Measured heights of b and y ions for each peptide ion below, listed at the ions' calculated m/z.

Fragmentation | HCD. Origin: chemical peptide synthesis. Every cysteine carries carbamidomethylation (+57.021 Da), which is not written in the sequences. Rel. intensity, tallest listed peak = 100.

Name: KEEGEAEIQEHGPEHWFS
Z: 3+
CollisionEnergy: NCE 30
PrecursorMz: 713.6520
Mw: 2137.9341
mz_array: [106.050,253.118,258.145,387.187,439.198,498.720,573.251,576.257,640.791,644.289,669.302,683.812,773.331,782.350,783.852,802.352,850.879,859.373,876.884,886.415,941.406,943.919,996.432,1005.927,1143.516]
intensity_array: [2,12,5,6,4,4,4,6,7,4,21,4,18,34,3,5,100,12,7,9,7,6,8,7,6]
ann: ["y1","y2","b2","b3","y3","y8(2+)","b5","y4","b11(2+)","b6","b12(2+)","y11(2+)","b7","b14(2+)","y13(2+)","y6","b15(2+)","y7","y15(2+)","b8","y16(2+)","b16(2+)","y8","y17(2+)","b10"]

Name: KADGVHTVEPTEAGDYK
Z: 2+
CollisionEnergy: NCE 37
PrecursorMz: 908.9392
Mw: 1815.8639
mz_array: [147.113,310.176,315.166,372.188,425.203,471.256,482.225,553.262,608.315,682.304,709.363,808.431,880.405,937.474,1009.447,1108.516,1209.563,1346.622,1507.702]
intensity_array: [49,100,12,7,12,18,27,31,26,14,10,21,61,37,21,17,18,13,11]
ann: ["y1","y2","b3","b4","y3","b5","y4","y5","b6","y6","b7","b8","y8","b9","y9","y10","y11","y12","b15"]

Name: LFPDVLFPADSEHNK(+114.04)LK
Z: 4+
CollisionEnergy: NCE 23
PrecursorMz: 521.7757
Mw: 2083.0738
mz_array: [261.160,418.214,467.237,542.773,572.308,578.291,608.648,608.969,616.378,626.818,657.671,685.392,700.352,756.894,806.428,832.460,863.942]
intensity_array: [6,30,8,2,13,5,24,25,1,100,1,26,20,3,2,3,1]
ann: ["b2","y10(3+)","y11(3+)","y8(2+)","b5","y9(2+)","y15(3+)","b15(3+)","y4","y10(2+)","y16(3+)","b6","y11(2+)","y12(2+)","y13(2+)","b7","y14(2+)"]

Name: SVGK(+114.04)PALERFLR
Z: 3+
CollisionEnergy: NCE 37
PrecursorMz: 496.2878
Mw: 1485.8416
mz_array: [175.119,187.108,288.203,296.190,417.253,435.271,452.772,501.298,591.373,622.367,650.878,700.412,1001.589]
intensity_array: [19,9,4,3,2,3,4,91,3,19,100,3,7]
ann: ["y1","b2","y2","y4(2+)","y6(2+)","y3","y7(2+)","y8(2+)","y4","y9(2+)","y10(2+)","y11(2+)","y8"]

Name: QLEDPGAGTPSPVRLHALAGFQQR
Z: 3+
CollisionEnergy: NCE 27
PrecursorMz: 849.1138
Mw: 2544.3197
mz_array: [175.119,242.150,371.193,486.219,514.275,706.363,711.331,746.928,819.447,838.971,869.400,889.495,890.484,918.005,953.524,982.035,1030.561,1088.074,1152.596,1209.138]
intensity_array: [2,6,3,4,2,3,1,3,3,30,2,5,3,27,6,11,100,10,17,2]
ann: ["y1","b2","b3","b4","y9(2+)","y6","b7","y13(2+)","y7","y15(2+)","b9","y16(2+)","y8","y17(2+)","y18(2+)","y19(2+)","y20(2+)","y21(2+)","y22(2+)","y23(2+)"]

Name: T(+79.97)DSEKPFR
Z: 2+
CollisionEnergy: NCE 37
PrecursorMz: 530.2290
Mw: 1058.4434
mz_array: [175.119,274.171,322.187,338.692,382.208,419.240,439.722,547.335,676.378,763.410,878.437]
intensity_array: [18,4,4,1,13,100,6,32,21,15,5]
ann: ["y1","y4(2+)","y2","y5(2+)","y6(2+)","y3","y7(2+)","y4","y5","y6","y7"]

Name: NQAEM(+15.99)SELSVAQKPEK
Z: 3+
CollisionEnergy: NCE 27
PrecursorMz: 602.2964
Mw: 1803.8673
mz_array: [147.113,243.109,251.155,314.146,350.703,373.208,400.237,443.188,443.753,500.295,501.303,564.817,590.224,608.333,629.362,681.850,700.399,746.372,781.890,799.467,806.299,845.919,886.499,919.383,999.583,1215.658]
intensity_array: [3,37,1,9,3,13,4,2,6,6,5,2,2,12,5,15,20,36,100,9,5,2,16,1,6,2]
ann: ["y1","b2","y4(2+)","b3","y6(2+)","y3","y7(2+)","b4","y8(2+)","y9(2+)","y4","y10(2+)","b5","y11(2+)","y5","y12(2+)","y6","y13(2+)","y14(2+)","y7","b7","y15(2+)","y8","b8","y9","y11"]

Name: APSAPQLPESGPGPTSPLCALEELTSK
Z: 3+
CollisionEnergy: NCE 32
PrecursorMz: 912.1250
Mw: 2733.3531
mz_array: [147.113,169.097,234.145,256.129,327.166,335.193,448.277,552.278,577.319,630.829,665.362,674.345,706.362,773.395,819.446,850.432,890.483,1035.510,1050.514,1163.598,1189.585,1260.650,1347.682,1448.730,1545.783,1602.804,1699.857]
intensity_array: [14,11,20,32,35,18,12,12,16,28,71,11,16,13,16,19,31,28,43,17,8,100,25,8,9,8,9]
ann: ["y1","b2","y2","b3","b4","y3","y4","b6","y5","y11(2+)","b7","y12(2+)","y6","y14(2+)","y7","y16(2+)","y8","b11","y9","y10","b13","y11","y12","y13","y14","y15","y16"]

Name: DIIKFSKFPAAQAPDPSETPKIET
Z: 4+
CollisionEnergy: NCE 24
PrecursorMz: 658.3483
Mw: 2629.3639
mz_array: [120.066,229.118,294.174,342.202,344.697,501.261,576.310,587.340,673.877,682.018,688.388,709.396,794.762,815.435,817.430,837.776,863.962,904.462,907.478,971.999,1022.523]
intensity_array: [33,11,4,3,5,25,4,45,7,7,19,24,10,100,19,29,8,8,9,13,9]
ann: ["y1","b2","y5(2+)","b3","y6(2+)","y9(2+)","b16(3+)","y5","b12(2+)","b19(3+)","y6","b13(2+)","b22(3+)","b15(2+)","y7","b23(3+)","b16(2+)","y8","b17(2+)","b18(2+)","b19(2+)"]

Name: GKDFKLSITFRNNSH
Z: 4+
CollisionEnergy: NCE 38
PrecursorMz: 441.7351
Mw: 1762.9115
mz_array: [156.077,186.124,243.109,301.151,345.203,357.152,387.686,438.210,439.574,448.219,471.195,494.752,538.268,576.314,594.810,627.296,658.857,774.364,875.412,988.496,1075.528,1188.612]
intensity_array: [100,19,10,22,2,2,4,18,1,8,3,7,17,4,7,4,1,8,23,3,6,1]
ann: ["y1","b2","y2","b3","b6(2+)","y3","y6(2+)","y7(2+)","y11(3+)","b4","y4","y8(2+)","y9(2+)","b5","y10(2+)","y5","y11(2+)","y6","y7","y8","y9","y10"]

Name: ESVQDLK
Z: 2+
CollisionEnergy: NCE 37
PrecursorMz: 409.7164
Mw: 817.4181
mz_array: [147.113,217.082,260.197,375.224,503.282,602.351,689.383]
intensity_array: [71,4,100,35,28,15,5]
ann: ["y1","b2","y2","y3","y4","y5","y6"]

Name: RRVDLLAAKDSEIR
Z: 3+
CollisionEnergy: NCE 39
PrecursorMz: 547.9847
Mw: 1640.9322
mz_array: [157.108,175.119,264.156,288.203,313.210,320.698,374.203,377.240,409.722,412.278,412.759,417.246,445.241,448.277,504.278,512.325,527.305,569.838,613.354,619.305,640.389,677.875,743.423,747.400,753.473,818.437,824.510,889.474,895.547,1002.558,1115.642]
intensity_array: [4,22,100,34,1,12,4,15,2,1,13,2,2,6,27,7,5,10,1,22,3,10,1,10,2,11,2,11,2,3,8]
ann: ["b2(2+)","y1","b4(2+)","y2","b2","b5(2+)","y6(2+)","b6(2+)","y7(2+)","b3","b7(2+)","y3","y8(2+)","b8(2+)","y4","b9(2+)","b4","b10(2+)","b11(2+)","y5","b5","b12(2+)","y13(2+)","y6","b6","y7","b7","y8","b8","y9","y10"]

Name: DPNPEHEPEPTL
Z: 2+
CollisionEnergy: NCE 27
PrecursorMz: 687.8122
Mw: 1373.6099
mz_array: [132.102,213.087,233.150,327.130,330.202,410.167,458.693,523.215,524.751,553.225,556.298,571.741,581.772,622.265,630.299,685.340,690.284,819.327,822.399,916.380,951.442,1045.422,1048.495,1162.537,1243.523]
intensity_array: [4,10,11,10,100,1,2,11,3,2,7,18,2,19,7,2,6,21,3,2,1,64,22,3,2]
ann: ["y1","b2","y2","b3","y3","b7(2+)","b8(2+)","b9(2+)","y9(2+)","b5","y5","b10(2+)","y10(2+)","b11(2+)","y11(2+)","y6","b6","b7","y7","b8","y8","b9","y9","y10","b11"]

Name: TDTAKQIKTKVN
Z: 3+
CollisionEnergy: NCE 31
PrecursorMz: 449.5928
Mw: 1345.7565
mz_array: [133.061,217.082,232.129,415.758,461.272,479.806,515.324,565.848,589.367,623.362,702.451,830.509]
intensity_array: [24,56,12,8,20,24,24,100,20,56,16,12]
ann: ["y1","b2","y2","y7(2+)","y4","y8(2+)","y9(2+)","y10(2+)","y5","y11(2+)","y6","y7"]